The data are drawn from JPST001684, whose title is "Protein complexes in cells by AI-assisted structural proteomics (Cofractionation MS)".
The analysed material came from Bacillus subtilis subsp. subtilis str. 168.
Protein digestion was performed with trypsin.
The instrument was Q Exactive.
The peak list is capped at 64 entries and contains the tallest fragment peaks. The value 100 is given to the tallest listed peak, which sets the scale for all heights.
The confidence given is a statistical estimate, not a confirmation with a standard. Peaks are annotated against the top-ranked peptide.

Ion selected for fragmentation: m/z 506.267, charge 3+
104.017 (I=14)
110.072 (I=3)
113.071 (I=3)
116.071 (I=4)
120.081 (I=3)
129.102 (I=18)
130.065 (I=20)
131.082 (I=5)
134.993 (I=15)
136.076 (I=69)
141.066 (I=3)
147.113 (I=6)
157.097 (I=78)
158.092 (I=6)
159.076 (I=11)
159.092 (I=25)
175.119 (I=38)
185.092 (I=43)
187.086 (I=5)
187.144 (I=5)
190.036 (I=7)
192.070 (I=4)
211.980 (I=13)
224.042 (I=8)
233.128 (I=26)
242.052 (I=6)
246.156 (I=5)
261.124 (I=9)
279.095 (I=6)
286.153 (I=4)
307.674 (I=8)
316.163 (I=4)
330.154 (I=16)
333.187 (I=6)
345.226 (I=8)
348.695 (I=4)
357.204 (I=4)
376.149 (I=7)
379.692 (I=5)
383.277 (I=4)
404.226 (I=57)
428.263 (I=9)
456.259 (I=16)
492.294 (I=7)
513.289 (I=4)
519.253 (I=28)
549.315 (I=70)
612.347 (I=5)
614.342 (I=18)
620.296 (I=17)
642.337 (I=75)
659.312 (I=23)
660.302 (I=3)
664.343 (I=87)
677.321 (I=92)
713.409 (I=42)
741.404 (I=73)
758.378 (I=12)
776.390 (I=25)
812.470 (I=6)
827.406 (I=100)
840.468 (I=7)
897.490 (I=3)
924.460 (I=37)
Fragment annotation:
175.12 y1 +R
246.16 y2 +A
333.19 y3 +S
404.23 y4 +A
519.25 y5 +D
620.30 y6 +T
677.32 y7 +G
776.39 y8 +V
286.15 b2 +ER
456.26 b4 +GI
642.34 b5 +W
741.40 b6 +V
840.47 b7 +V
897.49 b8 +G
158.09 y1-NH3
316.16 y3-NH3
659.31 y7-H2O
660.30 y7-NH3
758.38 y8-H2O
379.69 y8-H2O^2
428.26 a4
614.34 a5
713.41 a6
129.10 internal-VG-CO
131.08 internal-GT-CO
141.07 internal-GT-H2O
157.10 internal-VG
159.08 internal-GT
159.09 immonium W
Match: ERGIWVVGTDASAR (confidence 0.99)
Mods: none | Monoisotopic mass: 1515.7794 Da | Matched intensity: 53% | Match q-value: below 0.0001 | Protein: Putative TrmH family tRNA/rRNA methyltransferase YacO (yacO, Q06753) | Residues: 168-181 | Species: Bacillus subtilis | Measured neutral mass: 1515.779 Da